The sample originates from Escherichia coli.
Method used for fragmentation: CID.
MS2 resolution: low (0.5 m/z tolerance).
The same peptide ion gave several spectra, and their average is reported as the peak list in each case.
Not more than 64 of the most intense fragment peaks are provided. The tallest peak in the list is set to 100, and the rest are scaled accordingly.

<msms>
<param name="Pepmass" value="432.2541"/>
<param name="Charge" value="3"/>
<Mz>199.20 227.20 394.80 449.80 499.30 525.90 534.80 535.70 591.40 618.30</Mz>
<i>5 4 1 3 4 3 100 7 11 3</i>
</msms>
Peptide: IIAVIHSEKER, probable, 90%
PTMs: none
Intensity explained: 92%
Backbone bonds with an ion: 4 of 10
Protein match: Exoribonuclease 2 (rnb, P30850)
Position in protein: 60-70
Stretches of unproven order: I5-R11
Fragment assignments: y9++ (534.80); y10++ (591.40); a2 (199.20); y8++ (499.30); b2 (227.20); y9-H2O++ (525.90); y7++ (449.80)